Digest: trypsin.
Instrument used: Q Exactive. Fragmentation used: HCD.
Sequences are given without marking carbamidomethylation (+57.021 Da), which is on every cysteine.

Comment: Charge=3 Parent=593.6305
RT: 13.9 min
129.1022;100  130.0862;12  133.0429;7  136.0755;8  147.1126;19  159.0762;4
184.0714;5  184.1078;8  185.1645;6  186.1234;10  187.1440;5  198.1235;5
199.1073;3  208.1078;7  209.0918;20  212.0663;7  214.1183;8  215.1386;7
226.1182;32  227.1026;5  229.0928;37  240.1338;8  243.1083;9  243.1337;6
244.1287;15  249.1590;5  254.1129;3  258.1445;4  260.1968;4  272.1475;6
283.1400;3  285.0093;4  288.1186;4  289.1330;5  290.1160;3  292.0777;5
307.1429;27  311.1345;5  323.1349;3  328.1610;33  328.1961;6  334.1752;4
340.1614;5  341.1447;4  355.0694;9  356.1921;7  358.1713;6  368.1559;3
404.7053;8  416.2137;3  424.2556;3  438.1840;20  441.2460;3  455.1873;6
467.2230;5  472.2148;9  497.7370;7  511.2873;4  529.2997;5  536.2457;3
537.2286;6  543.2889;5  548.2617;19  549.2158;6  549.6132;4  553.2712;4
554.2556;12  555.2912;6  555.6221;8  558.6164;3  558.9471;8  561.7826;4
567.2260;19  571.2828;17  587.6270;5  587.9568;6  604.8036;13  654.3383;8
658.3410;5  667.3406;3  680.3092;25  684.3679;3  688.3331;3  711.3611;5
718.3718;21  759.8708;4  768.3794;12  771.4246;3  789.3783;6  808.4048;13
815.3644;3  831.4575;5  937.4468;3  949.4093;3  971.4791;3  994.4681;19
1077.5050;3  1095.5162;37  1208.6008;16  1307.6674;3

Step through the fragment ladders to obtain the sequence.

The 3+ precursor ion, m/z 593.6305, has neutral mass 1777.870 Da.

In the y series, reading runs from the C-terminus and begins at water plus a proton (19.018):
y1 147.1126: +128.0948 = K
y2 307.1429: +160.0303 = C(+57.02)
y3 438.1840: +131.0411 = M
y4 567.2260: +129.0420 = E
y5 680.3092: +113.0832 = L/I
y6 808.4048: +128.0956 = K
y7 937.4468: +129.0420 = E
y8 994.4681: +57.0213 = G
y9 1095.5162: +101.0481 = T
y10 1208.6008: +113.0846 = L/I
y11 1307.6674: +99.0666 = V
From the last y ion to the intact peptide (MH+): 471.21 = residues left unassigned

The b series is read from the N-terminus and starts from a proton (1.007):
b2 244.1287: +243.1214 = a gap consistent with D + K, or R + S
b3 358.1713: +114.0426 = N
b4 472.2148: +114.0435 = N
b5 571.2828: +99.0680 = V
b6 684.3679: +113.0851 = L/I
b ion 971.4791: +287.1112 = a gap consistent with T + W

Sequence with mass gaps: [243.1214 Da]NNVLTGEKLEMCK. Mass does not tell L from I, so L stands for either.

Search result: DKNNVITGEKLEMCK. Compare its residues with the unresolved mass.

The gap of 243.1214 is DK, calculated 243.122.
Calculated mass 1777.870 Da; observed 1777.870 Da.

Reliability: firm
Peak assignments:
129.10 y1-H2O
1095.52 y9
229.09 internal-NN
328.16 internal-NNV
226.12 b2-H2O
307.14 y2
680.31 y5
438.18 y3
147.11 y1
567.23 y4
994.47 y8
548.26 y9++
571.28 b5
1208.60 y10
244.13 b2
604.80 y10++
808.40 y6
768.38 y13++
554.26 b5-NH3
130.09 y1-NH3
186.12 internal-NV-CO
472.21 b4
214.12 internal-NV
555.62 y14+++ iso1
404.71 y6++
240.13 internal-EK-H2O
654.34 y11++
133.04 Imm-C(cam)
215.14 internal-IT
497.74 y8++
587.96 p-NH3+++
358.17 b3
455.19 b4-NH3
549.22 y4-H2O
243.13 internal-LE
555.29 y14+++
711.36 y12++
340.16 b3-H2O
543.29 a5
227.10 b2-NH3
587.63 p-H2O+++
187.14 internal-IT-CO
292.08 internal-MC
289.13 y2-H2O
341.14 b3-NH3
258.14 internal-EK
288.12 internal-TGE
334.18 b6-NH3++
759.87 y13-NH3++
159.08 internal-TG
553.27 b5-H2O
290.12 y2-NH3
684.37 b6
937.45 y7
971.48 b9
441.25 internal-NNVI
1077.51 y9-H2O
667.34 b6-NH3
416.21 internal-TGEK
1307.67 y11